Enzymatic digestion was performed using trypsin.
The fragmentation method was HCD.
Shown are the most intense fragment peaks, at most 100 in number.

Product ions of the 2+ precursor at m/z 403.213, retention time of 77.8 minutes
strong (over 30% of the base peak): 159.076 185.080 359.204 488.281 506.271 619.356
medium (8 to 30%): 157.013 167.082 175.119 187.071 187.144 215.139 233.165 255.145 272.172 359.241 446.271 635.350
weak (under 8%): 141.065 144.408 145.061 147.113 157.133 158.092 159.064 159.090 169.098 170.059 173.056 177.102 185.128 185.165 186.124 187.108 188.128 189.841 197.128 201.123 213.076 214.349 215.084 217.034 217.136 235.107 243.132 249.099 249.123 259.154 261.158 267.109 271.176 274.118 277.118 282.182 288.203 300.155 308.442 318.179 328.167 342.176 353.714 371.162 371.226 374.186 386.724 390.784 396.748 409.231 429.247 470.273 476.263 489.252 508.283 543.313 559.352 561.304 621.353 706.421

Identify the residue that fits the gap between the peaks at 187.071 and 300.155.
A difference of 113.084 is observed; it matches leucine or isoleucine (L/I), residue mass 113.084.

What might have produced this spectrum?
DALFSPR (0.99)

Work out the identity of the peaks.
157.133,AL-CO internal
158.092,y1-NH3
159.076,a2
175.119,y1
185.128,AL internal
187.071,b2
233.165,LF-CO internal
235.107,FS internal
255.145,y2-NH3
261.158,LF internal
272.172,y2
300.155,b3
342.176,y3-NH3
359.204,y3
506.271,y4
619.356,y5

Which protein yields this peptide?
Uncharacterized protein (B9G79_16365, A0A1Z3NC31, Bdellovibrio bacteriovorus), residues 161 to 167.

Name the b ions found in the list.
b2 and b3.